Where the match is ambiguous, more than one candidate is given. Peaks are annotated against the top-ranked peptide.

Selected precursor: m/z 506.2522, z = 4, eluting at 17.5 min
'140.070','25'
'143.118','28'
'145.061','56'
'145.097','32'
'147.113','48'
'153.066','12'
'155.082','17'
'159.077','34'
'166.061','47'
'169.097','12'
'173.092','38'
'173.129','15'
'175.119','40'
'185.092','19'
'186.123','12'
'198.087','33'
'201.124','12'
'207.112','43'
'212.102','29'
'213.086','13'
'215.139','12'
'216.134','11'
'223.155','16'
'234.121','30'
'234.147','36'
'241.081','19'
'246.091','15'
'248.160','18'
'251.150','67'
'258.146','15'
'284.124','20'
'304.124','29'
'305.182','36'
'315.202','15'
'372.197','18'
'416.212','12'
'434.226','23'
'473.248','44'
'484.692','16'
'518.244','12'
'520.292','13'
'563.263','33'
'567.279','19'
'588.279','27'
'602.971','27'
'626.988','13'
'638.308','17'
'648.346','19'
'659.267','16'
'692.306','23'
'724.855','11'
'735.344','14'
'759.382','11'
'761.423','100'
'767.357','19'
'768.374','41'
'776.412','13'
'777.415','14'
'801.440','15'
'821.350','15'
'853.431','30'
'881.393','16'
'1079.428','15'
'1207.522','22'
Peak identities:
147.113  y1 +K
234.147  y2 +S
305.182  y3 +A
434.226  y4 +E
563.263  y5 +E
692.306  y6 +E
821.350  y7 +E
1079.428  y9 +EE
1207.522  y10 +K
724.855  y12²⁺ +LK
768.374  y13²⁺ +S
853.431  y15²⁺ +GL
602.971  y16³⁺ +T
145.061  b2 +GS
216.134  y2-H2O
416.212  y4-H2O
759.382  y13-H2O²⁺
198.087  b3-H2O
258.146  int GLS
Top candidate: GSATGLSLKKEEEEEEASK (99%)
Modifications: none
Elemental formula: C83H140N22O36
Monoisotopic mass: 2020.9801 Da
Intensity explained: 32%
Backbone bonds with an ion: 14 of 18
Protein: Alpha-internexin (INA, Q08DH7)
Precursor neutral mass: 2020.980 Da

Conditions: The sample was prepared from Bos taurus. Experimental condition: material: anterior pituitary; time: 21 weeks of age. The protein sample was treated with trypsin for digestion. These are HCD spectra acquired on Q Exactive HF.